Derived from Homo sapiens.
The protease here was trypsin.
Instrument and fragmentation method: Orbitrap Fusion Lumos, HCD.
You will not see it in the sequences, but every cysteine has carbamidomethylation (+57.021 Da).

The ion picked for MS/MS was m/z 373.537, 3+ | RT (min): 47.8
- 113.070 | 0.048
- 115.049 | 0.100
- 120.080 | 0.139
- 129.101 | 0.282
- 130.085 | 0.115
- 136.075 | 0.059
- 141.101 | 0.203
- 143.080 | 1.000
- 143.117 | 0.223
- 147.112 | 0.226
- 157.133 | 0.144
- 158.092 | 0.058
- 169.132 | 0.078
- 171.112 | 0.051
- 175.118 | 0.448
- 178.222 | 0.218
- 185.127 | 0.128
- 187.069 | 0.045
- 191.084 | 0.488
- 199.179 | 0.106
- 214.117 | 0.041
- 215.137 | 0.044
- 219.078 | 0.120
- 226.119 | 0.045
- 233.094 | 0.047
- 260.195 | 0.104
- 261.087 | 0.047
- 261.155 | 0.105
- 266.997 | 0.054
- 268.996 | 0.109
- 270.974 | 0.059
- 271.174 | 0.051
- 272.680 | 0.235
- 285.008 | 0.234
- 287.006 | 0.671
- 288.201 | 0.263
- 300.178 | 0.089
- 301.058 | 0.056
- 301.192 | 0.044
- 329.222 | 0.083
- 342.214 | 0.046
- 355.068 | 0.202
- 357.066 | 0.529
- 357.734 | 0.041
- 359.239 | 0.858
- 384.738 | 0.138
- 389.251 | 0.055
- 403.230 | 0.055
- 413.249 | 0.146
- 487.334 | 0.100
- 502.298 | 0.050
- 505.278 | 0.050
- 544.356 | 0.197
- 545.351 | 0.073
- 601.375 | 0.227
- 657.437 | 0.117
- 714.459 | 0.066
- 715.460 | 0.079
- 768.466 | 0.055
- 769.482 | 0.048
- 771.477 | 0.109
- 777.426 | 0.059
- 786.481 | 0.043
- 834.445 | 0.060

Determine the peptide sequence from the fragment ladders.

With m/z 373.537 and charge 3+, the precursor has a neutral mass of 1117.589 Da.

Take water plus a proton (19.018) as the start and read the y series from the C-terminus:
y1 175.118: +156.100 = R
y2 288.201: +113.083 = L/I
y3 359.239: +71.038 = A
y? 601.375: +242.136 = a gap consistent with E + L/I, or K + N
y? 714.459: +113.084 = L/I
y? 771.477: +57.018 = G
From the last y ion to the whole peptide (MH+): 347.12 = unidentified residues

Result: [gap 347.12]GL[gap 242.136]ALR, incomplete where a mass is shown. L stands for leucine or isoleucine, which have the same mass.

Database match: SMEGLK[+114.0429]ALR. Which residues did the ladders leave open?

The gap of 347.12 is SME, calculated 347.115.
The gap of 242.136 is K[+114.0429], calculated 242.138.
Calculated mass 1117.591 Da; observed 1117.589 Da.

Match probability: 99%
Labelled peaks: 175.118 -> y1 +R | 288.201 -> y2 +L | 359.239 -> y3 +A | 601.375 -> y4 +K[+114.0429] | 301.192 -> y4 2+ | 714.459 -> y5 +L | 357.734 -> y5 2+ | 771.477 -> y6 +G | 219.078 -> b2 +SM | 158.092 -> y1-NH3 | 271.174 -> y2-NH3 | 342.214 -> y3-NH3 | 191.084 -> a2 | 413.249 -> internal GLK[+114.0429]